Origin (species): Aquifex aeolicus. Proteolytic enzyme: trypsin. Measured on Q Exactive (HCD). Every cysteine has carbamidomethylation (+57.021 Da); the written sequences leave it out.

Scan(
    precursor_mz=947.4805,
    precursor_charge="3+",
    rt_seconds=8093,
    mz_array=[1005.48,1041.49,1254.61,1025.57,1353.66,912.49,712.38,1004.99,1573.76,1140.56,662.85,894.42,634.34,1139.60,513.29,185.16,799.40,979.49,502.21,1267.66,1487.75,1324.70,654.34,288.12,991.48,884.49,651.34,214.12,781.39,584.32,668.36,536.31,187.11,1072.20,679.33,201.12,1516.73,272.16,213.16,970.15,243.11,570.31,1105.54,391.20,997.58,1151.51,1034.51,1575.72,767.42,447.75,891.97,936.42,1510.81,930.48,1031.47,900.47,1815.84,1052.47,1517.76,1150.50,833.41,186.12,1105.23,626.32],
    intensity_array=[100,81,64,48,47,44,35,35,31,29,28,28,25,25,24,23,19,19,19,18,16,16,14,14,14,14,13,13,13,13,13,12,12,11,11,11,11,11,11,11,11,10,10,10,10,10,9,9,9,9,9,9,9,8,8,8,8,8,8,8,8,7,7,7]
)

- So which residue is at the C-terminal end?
  That is lysine (K).

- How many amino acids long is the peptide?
  A total of 24 residues.

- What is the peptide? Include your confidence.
  NREIAQSLLNQGYVNVFNEDEFLK
Est. probability: 0.99

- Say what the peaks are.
  y8 = 1041.49; y10 = 1254.61; b9 = 1025.57; y11 = 1353.66; b8 = 912.49; b6 = 712.38; y13 = 1573.76; y9 = 1140.56; b12 2+ = 662.85; y7 = 894.42; b11 2+ = 634.34; b10 = 1139.60; b4 = 513.29; b7 = 799.40; b11 = 1267.66; b13 = 1487.75; b12 = 1324.70; b12-NH3 2+ = 654.34; a8 = 884.49; y5 = 651.34; internal VN = 214.12; b7-H2O = 781.39; b5 = 584.32; y4 = 536.31; internal SL = 201.12; y12 = 1516.73; internal NQ = 243.11; b10 2+ = 570.31; b7-H2O 2+ = 391.20; a9 = 997.58; b8-H2O 2+ = 447.75; b16-NH3 2+ = 891.97; b16 2+ = 900.47; y15 = 1815.84; internal VN-CO = 186.12

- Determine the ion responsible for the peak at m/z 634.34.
  You are looking at b11 2+ at m/z 634.34, which corresponds to the first 11 residues (NREIAQSLLNQ), charge 2+.

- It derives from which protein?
  CRISPR type III-associated protein domain-containing protein (aq_380, O66701), residues 123 to 146.